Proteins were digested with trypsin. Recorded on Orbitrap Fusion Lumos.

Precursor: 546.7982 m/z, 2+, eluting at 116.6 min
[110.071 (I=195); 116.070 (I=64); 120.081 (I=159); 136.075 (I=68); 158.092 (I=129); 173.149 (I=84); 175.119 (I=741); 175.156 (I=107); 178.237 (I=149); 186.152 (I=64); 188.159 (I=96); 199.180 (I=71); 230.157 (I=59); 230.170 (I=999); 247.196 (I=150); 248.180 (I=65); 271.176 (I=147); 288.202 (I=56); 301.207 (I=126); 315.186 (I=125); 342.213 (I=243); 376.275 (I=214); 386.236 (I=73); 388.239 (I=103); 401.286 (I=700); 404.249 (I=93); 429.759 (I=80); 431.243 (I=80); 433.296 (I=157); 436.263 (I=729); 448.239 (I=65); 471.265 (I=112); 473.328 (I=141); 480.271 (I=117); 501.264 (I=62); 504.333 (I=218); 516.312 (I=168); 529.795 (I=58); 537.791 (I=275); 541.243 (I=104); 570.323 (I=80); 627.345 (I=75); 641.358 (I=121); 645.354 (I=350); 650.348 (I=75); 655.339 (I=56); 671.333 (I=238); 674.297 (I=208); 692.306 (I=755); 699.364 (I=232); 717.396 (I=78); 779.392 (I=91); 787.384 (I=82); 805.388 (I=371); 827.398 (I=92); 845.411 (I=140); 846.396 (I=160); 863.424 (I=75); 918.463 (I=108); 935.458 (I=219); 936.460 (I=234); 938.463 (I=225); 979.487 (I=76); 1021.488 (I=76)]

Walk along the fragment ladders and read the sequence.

Precursor: m/z 546.7982; charge: 2+; neutral mass: 1091.582 Da.

y ladder as read from the C-terminus, with water plus a proton (19.018) as the base:
y1 175.119: +156.101 = R
y2 288.202: +113.083 = L/I
y3 401.286: +113.084 = L/I
y5 645.354: +244.068 = possibly D + E
Whole peptide (MH+) minus the last y ion: 447.24 = possibly A + M(+15.99), or M + S, after taking off the terminal +229.16

For the b series, read from the N-terminus and start from a proton (1.007):
b1 301.207: +300.200 = A with the terminal +229.16
b2 448.239: +147.032 = M(+15.99)
b4 692.306: +244.067 = possibly D + E
b5 805.388: +113.082 = L/I
b6 918.463: +113.075 = L/I
Final b -> MH+ less water: 156.12 = R

These steps get as far as [+229.1629]-AM[+15.9949]{244.067}LLR, leaving the gaps open. I and L are not distinguished.

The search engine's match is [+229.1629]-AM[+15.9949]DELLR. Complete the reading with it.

244.067: DE, 244.070 by calculation
Peptide mass: 1091.585 Da (calculated).

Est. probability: 0.90
Other possibilities: [+229.1629]-AM[+15.9949]EDLLR (confidence 0.05)
Peak annotations, assuming the first:
- 175.119: y1
- 288.202: y2
- 401.286: y3
- 645.354: y5
- 301.207: b1
- 448.239: b2
- 692.306: b4
- 805.388: b5
- 918.463: b6
- 158.092: y1-17
- 271.176: y2-17
- 627.345: y5-18
- 674.297: b4-18
- 787.384: b5-18
- 537.791: parent-18(2+)
- 230.170: cleaved tag